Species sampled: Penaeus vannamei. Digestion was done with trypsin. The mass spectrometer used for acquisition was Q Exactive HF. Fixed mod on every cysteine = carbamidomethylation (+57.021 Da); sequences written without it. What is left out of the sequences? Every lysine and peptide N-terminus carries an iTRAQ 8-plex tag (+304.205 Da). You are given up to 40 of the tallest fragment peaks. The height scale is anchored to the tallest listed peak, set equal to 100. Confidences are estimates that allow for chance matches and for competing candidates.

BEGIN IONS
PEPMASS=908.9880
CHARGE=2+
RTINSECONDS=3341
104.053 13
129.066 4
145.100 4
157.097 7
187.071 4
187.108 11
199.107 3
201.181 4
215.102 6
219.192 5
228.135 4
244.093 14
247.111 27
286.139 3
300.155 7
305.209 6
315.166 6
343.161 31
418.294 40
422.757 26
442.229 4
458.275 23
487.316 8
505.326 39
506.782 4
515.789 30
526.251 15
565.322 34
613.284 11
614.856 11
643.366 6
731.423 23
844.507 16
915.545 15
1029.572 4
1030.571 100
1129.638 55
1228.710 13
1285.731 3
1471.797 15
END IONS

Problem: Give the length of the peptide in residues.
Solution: Number of residues: 15.

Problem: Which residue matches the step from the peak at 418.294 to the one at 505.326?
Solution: The gap comes to 87.032. The residue that fits is serine (S), residue mass 87.032.

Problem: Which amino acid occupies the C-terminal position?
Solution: Proline, symbol P.

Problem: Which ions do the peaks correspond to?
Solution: 1030.57 -> b7, 1129.64 -> b8, 418.29 -> b1, 505.33 -> b2, 343.16 -> int. VGAD, 247.11 -> y2, 731.42 -> b4, 844.51 -> b5, 1471.80 -> b12, 526.25 -> int. PELAD, 915.55 -> b6, 244.09 -> int. GAD, 1228.71 -> b9, 104.05 -> Imm-M, 187.11 -> int. DV-CO, 487.32 -> b2-H2O, 300.16 -> int. LAD, 157.10 -> int. VG, 215.10 -> int. DV, 187.07 -> int. AD, 129.07 -> int. GA, 228.14 -> int. VGA, 1285.73 -> b10, 286.14 -> int. ADV

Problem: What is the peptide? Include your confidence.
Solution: {"LSPELADVVGADVMP": "near certain"}

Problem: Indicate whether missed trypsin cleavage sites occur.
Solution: No site was missed.